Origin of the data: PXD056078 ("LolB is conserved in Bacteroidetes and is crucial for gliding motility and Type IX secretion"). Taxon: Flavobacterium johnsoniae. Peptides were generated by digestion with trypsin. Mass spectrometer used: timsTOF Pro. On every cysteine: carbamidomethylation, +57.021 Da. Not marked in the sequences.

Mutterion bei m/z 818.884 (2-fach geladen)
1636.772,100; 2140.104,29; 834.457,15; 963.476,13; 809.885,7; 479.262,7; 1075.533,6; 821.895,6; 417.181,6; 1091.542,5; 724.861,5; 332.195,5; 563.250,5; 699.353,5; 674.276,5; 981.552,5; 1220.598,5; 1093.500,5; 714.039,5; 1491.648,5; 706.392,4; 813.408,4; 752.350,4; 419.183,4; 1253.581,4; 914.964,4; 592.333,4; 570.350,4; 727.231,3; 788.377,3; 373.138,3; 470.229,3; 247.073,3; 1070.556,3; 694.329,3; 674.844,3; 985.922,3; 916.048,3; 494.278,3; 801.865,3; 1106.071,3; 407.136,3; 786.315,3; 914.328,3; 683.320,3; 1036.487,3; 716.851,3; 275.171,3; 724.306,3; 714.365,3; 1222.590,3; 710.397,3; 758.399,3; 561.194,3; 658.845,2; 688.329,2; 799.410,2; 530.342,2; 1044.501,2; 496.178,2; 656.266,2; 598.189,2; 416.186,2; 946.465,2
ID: MGIDEQEQNLFGQK
P(correct): 99%
Formula: C69H109N19O25S; Explained intensity: 50%; Backbone bonds with an ion: 9 of 13; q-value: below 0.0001; Source protein: Multicopper oxidase with three cupredoxin domains (Includes cell division protein FtsP and spore coat protein CotA) (SAMN05444388_103173, A0A1M5KQG8)
Matched peaks: 275.171 [y2] | 332.195 [y3] | 373.138 [int. DEQ] | 417.181 [b4] | 479.262 [y4] | 656.266 [b6-H2O] | 674.276 [b6] | 706.392 [y6] | 724.861 [y12++] | 809.885 [precursor-H2O++] | 834.457 [y7] | 946.465 [y8-NH3] | 963.476 [y8] | 1091.542 [y9] | 1220.598 [y10] | 1636.772 [precursor]